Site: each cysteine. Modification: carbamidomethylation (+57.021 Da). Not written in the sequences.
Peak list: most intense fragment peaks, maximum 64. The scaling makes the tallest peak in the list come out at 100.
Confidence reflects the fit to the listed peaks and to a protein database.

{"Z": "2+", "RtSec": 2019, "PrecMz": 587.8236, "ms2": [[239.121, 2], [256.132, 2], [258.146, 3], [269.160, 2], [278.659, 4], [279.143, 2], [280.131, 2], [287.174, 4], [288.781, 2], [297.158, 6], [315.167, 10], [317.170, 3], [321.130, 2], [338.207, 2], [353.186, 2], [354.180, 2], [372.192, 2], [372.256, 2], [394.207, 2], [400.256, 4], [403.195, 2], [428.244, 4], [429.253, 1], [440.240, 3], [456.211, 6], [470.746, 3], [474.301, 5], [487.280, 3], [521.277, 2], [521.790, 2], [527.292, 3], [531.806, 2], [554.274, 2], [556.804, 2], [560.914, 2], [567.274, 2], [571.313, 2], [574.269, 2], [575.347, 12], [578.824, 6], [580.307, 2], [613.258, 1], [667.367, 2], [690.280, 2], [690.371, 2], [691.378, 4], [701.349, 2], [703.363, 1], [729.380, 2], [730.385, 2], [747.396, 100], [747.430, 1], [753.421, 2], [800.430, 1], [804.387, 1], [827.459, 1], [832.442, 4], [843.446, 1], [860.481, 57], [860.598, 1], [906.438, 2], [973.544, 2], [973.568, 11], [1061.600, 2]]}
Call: VNTLKTDVER
ID confidence: weak, 40%
Observed mass: 1173.633 Da
Peak identities:
747.396	y6
860.481	y7
315.167	b3
428.244	b4
729.380	y6-H2O
730.385	y6-NH3
843.446	y7-NH3
297.158	b3-H2O
287.174	a3
400.256	a4
578.824	p-H2O++

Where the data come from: In terms of species, the sample is from Caulobacter vibrioides NA1000. Sample details: strain: NA1000; medium: PYE. enzyme=trypsin. Source instrument: timsTOF Pro.